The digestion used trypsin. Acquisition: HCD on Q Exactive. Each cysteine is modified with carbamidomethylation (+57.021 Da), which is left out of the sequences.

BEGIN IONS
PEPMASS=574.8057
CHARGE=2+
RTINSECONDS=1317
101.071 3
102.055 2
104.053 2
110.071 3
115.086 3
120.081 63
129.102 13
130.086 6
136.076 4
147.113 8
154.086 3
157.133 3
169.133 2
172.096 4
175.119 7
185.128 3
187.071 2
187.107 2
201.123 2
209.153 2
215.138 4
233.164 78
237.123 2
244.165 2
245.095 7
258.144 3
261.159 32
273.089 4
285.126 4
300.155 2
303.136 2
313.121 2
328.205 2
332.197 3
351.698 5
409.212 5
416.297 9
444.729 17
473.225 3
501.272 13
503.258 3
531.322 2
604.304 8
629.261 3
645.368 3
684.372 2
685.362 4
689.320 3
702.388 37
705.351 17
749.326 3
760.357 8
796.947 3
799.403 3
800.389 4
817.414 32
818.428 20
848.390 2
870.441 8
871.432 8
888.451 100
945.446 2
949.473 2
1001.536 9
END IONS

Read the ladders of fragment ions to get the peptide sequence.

The precursor at m/z 574.8057 with charge 2+ has a neutral mass of 1147.597 Da.

In the y series, reading runs from the C-terminus and begins at water plus a proton (19.018):
y1 147.113: +128.095 = K
y3 416.297: +269.184 = a gap that may be L/I + R (this step gives no order)
y4 531.322: +115.025 = D
y5 645.368: +114.046 = N
y6 702.388: +57.020 = G
y7 817.414: +115.026 = D
y8 888.451: +71.037 = A
y9 1001.536: +113.085 = L/I
Last y ion to MH+: 147.07 = F

b-ion ladder, read starting at the N-terminus, from a single proton (1.007):
b2 261.159: +260.152 = a gap that may be F + L/I (this step gives no order)
b3 332.197: +71.038 = A

Together the steps give FLADGND[269.184 Da]K, with each open stretch written as its mass. Mass does not tell L from I, so L stands for either.

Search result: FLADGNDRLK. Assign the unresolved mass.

269.184 = RL (calculated 269.185)
The peptide's calculated mass is 1147.599 Da.

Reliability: 99%
Fragment ions:
147.113	y1
416.297	y3
531.322	y4
645.368	y5
702.388	y6
351.698	y6^2
817.414	y7
409.212	y7^2
888.451	y8
444.729	y8^2
1001.536	y9
501.272	y9^2
261.159	b2
332.197	b3
129.102	y1-H2O
130.086	y1-NH3
684.372	y6-H2O
685.362	y6-NH3
799.403	y7-H2O
800.389	y7-NH3
870.441	y8-H2O
871.432	y8-NH3
233.164	a2
157.133	int LA-CO
185.128	int LA
187.071	int AD
300.155	int LAD
120.081	imm F